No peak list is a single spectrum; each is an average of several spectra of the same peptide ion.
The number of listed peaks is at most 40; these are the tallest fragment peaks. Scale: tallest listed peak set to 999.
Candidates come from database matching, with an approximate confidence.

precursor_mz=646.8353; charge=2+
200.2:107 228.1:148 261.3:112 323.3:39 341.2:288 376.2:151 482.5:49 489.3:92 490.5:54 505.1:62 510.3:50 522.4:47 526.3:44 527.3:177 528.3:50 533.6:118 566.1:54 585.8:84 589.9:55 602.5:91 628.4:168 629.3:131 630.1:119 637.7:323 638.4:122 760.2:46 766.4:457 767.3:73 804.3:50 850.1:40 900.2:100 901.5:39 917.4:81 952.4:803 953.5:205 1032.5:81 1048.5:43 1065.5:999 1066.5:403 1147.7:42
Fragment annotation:
y2 +NK: 261.3
y3 +D: 376.2
y4 +L: 489.3
y6 +NY: 766.4
y7 +W: 952.4
y8 +L: 1065.5
y8 2+: 533.6
y9 2+ +I: 589.9
b2 +NI: 228.1
b3 +L: 341.2
b4 +W: 527.3
b6 +NY: 804.3
b7 +L: 917.4
b8 +D: 1032.5
y8-NH3: 1048.5
b3-H2O: 323.3
b4-NH3: 510.3
a2: 200.2
p-H2O 2+: 637.7
b4 isotope: 528.3
y6 isotope: 767.3
y7 isotope: 953.5
y8 isotope: 1066.5
Proposed peptide: NILWNYLDNK - 99%
Chemical formula: C60H89N15O17 | Calculated monoisotopic mass: 1291.6561 Da | Bond coverage: 7 of 9 | Residues the ladder does not order: N5-Y6, N9-K10

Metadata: Sample from Plasmodium falciparum. Fragmented using CID. Low-resolution MS/MS; allow 0.5 m/z on fragment masses.